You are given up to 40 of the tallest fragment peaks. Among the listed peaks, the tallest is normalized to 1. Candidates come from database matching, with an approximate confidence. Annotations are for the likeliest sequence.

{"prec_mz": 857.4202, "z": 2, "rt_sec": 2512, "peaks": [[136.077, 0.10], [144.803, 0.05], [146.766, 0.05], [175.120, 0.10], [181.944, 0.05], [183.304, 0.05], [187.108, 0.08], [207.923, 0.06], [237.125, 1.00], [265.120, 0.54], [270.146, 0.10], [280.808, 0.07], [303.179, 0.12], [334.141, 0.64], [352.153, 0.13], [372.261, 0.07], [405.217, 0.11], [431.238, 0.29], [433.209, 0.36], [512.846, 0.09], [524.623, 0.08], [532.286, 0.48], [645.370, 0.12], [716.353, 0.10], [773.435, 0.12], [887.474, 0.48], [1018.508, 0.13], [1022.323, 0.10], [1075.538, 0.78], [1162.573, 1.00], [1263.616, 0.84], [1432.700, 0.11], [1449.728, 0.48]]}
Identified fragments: 175.120 [y1 +R], 303.179 [y2 +Q], 431.238 [y3 +Q], 532.286 [y4 +T], 645.370 [y5 +L], 773.435 [y6 +Q], 887.474 [y7 +N], 1018.508 [y8 +M], 1075.538 [y9 +G], 1162.573 [y10 +S], 1263.616 [y11 +T], 1449.728 [y13 +SV], 265.120 [b2 +TY], 352.153 [b3 +S], 1432.700 [y13-NH3], 716.353 [y13-H2O++], 334.141 [b3-H2O], 433.209 [b4-H2O], 237.125 [a2], 187.108 [SV internal], 136.077 [imm(Y)]
Proposed peptides:
  TYSVTSGMNQLTQQR 99%
Monoisotopic mass: 1712.8152 Da
Matched intensity: 90%
Backbone bonds with an ion: 13 of 14
Neutral mass: 1712.826 Da
Order taken from the database: T1-Y2

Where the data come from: The sample comes from Homo sapiens. Fragmentation type: HCD.